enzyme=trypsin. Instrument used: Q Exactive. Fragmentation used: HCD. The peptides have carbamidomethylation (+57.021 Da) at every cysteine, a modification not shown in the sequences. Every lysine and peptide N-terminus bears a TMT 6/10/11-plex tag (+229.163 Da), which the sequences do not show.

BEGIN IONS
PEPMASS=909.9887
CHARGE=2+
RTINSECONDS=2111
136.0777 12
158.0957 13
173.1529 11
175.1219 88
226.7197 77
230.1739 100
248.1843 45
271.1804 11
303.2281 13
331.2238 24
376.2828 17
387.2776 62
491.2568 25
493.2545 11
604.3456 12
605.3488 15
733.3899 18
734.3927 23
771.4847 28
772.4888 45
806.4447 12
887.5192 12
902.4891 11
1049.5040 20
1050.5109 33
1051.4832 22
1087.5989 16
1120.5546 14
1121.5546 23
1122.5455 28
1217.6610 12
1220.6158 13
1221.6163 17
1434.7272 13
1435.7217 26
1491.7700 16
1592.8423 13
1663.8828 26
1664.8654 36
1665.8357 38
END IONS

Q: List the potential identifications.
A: TCIEAEDAVVDVLR, near certain

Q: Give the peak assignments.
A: 175.1219: y1, 387.2776: y3, 771.4847: y7, 331.2238: b1, 491.2568: b2, 604.3456: b3, 733.3899: b4, 158.0957: y1-NH3, 271.1804: y2-NH3, 303.2281: a1, 230.1739: intact tag

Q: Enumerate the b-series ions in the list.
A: b1, b2, b3 and b4.

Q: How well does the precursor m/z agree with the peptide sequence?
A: A theoretical m/z of 909.9771 puts the error at +12.8 ppm.

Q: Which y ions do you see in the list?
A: y1, y3 and y7.

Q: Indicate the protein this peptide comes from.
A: S-alkyl-thiohydroximate lyase SUR1 (SUR1, Q9SIV0), residues 84 to 97; the same sequence is also encoded elsewhere (other genes: 2).